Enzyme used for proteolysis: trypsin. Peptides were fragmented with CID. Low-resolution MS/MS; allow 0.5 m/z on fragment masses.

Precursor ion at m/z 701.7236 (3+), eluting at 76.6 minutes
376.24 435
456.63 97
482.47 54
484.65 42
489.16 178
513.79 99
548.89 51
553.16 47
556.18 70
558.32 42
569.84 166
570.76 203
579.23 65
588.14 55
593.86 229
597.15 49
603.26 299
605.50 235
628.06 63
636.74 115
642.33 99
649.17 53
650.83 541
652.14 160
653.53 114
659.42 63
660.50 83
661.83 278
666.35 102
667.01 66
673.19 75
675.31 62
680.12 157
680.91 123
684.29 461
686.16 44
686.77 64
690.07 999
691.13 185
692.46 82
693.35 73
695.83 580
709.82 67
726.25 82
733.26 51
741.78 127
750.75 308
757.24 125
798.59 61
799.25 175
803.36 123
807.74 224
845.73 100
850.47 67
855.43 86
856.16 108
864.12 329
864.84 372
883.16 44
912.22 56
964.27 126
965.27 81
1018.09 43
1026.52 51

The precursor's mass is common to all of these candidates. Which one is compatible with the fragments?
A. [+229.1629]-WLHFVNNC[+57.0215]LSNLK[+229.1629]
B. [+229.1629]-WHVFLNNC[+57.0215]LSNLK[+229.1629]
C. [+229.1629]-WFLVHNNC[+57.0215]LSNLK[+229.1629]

B; [+229.1629]-WHVFLNNC[+57.0215]LSNLK[+229.1629].

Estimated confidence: 99%
Interpreted peaks: {"376.24": "y1", "456.63": "b5(2+)", "489.16": "y2", "513.79": "b6(2+)", "553.16": "b2", "570.76": "b7(2+)", "603.26": "y3", "650.83": "b8(2+)", "652.14": "b3", "673.19": "y4-NH3", "690.07": "y4", "691.13": "y4 13C", "695.83": "prec-H2O(3+)", "726.25": "y10(2+)", "741.78": "b10-H2O(2+)", "750.75": "b10(2+)", "799.25": "b4", "803.36": "y5", "807.74": "b11(2+)", "855.43": "b12-H2O(2+)", "864.84": "b12(2+)", "912.22": "b5", "1026.52": "b6"}